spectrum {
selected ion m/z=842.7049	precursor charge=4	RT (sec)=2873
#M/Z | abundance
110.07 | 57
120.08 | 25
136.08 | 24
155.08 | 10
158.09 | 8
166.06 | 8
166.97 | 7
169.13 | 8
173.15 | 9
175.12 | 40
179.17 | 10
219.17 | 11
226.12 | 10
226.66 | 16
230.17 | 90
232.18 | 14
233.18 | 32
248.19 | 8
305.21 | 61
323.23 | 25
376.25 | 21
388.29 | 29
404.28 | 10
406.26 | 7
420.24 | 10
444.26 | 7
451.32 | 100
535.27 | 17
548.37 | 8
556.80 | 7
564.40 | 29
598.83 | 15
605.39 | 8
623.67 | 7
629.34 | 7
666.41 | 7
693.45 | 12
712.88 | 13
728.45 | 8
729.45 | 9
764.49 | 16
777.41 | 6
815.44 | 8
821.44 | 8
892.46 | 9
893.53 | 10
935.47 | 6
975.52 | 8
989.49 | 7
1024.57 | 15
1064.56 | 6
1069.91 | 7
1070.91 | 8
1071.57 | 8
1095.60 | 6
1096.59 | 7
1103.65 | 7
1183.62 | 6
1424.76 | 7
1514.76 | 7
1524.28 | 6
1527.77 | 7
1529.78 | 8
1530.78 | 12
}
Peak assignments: {"451.32": "y1", "564.40": "y2", "693.45": "y3", "764.49": "y4", "893.53": "y5", "1024.57": "y6", "1095.60": "y7", "420.24": "b1", "535.27": "b2", "598.83": "b5 2+", "1424.76": "b7", "712.88": "b7 2+", "892.46": "b16 3+", "935.47": "b17 3+", "777.41": "DNK(tmtpro)D internal", "305.21": "intact tag"}
First choice: (tmtpro)-DDNK(tmtpro)DIDSEK(tmtpro)EAAMEAEIK(tmtpro), confident
Formula: C119[13C]28H243N27[15N]8O50S | Backbone bonds with an ion: 11 of 18 | Order not shown by the fragments: N3-D5, I6-D7, S8-A12

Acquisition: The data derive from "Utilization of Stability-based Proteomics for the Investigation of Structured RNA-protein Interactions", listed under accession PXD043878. The sample material stems from Homo sapiens. Digestion: trypsin. Instrument used: Orbitrap Exploris 480. Fragmentation used: HCD.